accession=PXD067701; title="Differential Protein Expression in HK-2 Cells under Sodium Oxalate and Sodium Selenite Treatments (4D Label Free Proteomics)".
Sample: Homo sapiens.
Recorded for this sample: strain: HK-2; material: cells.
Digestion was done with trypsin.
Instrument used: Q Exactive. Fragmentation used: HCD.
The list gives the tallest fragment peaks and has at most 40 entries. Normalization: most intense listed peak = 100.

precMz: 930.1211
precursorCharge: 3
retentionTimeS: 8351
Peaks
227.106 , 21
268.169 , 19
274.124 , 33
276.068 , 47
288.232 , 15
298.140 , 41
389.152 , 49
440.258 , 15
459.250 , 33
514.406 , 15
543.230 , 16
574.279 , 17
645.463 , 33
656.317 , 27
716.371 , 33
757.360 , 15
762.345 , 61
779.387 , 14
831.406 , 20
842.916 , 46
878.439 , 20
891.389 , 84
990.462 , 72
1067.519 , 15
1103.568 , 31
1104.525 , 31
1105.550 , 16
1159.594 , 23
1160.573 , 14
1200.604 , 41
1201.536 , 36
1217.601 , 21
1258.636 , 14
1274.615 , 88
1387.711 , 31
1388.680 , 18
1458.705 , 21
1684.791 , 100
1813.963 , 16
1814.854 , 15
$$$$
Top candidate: IC[Carbamidomethyl]DPGLTAFEPEALGNLVEGMDFHR
Posterior probability: 0.99
PTMs: carbamidomethylation on C2; Chemical formula: C122H186N32O39S2; Calculated monoisotopic mass: 2787.2996 Da; Matched intensity: 69%; Bond coverage: 15 of 24; Protein: Calcium/calmodulin-dependent protein kinase type II subunit delta (CAMK2D, Q13557); Observed mass: 2787.341 Da; Residues whose order the peaks leave open: I1-C2, P4-G5, A8-E10, P11-E12, N16-L17, G20-M21, F23-R25
Ions assigned:
459.250 y3
574.279 y4
762.345 y6
891.389 y7
990.462 y8
1217.601 y10
1274.615 y11
1387.711 y12
1458.705 y13
1684.791 y15
842.916 y15^2
1200.604 y22^2
274.124 b2
389.152 b3
543.230 b5
656.317 b6
757.360 b7
1104.525 b10
227.106 int(EP)
268.169 int(PGL)
276.068 int(C[Carbamidomethyl]D)
440.258 int(PGLTA)